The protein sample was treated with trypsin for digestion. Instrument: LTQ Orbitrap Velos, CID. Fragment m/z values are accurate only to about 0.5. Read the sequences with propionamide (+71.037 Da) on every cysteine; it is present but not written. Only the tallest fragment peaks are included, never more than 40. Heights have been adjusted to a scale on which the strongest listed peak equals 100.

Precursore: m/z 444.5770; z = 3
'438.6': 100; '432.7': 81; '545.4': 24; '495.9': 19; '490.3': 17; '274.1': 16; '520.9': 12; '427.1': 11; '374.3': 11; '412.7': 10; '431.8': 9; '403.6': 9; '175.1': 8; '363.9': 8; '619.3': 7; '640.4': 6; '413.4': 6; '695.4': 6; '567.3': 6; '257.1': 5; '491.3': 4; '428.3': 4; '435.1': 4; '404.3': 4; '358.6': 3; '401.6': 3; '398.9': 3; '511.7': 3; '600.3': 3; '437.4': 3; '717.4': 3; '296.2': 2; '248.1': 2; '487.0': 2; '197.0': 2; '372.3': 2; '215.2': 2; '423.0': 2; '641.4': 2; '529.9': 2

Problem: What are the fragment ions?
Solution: 175.1 -> y(1); 215.2 -> a(2); 257.1 -> y(2)-NH3; 274.1 -> y(2); 374.3 -> y(6)++; 412.7 -> b(7)-H2O++; 431.8 -> y(7)++; 438.6 -> p-H2O+++; 490.3 -> y(4); 491.3 -> y(4) 13C; 495.9 -> y(8)++; 520.9 -> b(9)-H2O++; 529.9 -> b(9)++; 545.4 -> y(9)++; 567.3 -> b(5)-H2O; 619.3 -> y(5); 695.4 -> b(6)-H2O

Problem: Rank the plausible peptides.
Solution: ELVKDKESEVR
Conf.: high

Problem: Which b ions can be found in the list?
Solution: b9.

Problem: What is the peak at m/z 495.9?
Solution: Identity of m/z 495.9: y(8)++ - the last 8 residues (KDKESEVR), charge 2+.

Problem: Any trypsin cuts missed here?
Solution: 2 altogether: after K4 and K6.

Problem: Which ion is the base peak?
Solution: That peak, m/z 438.6, is p-H2O+++: the whole peptide after loss of water.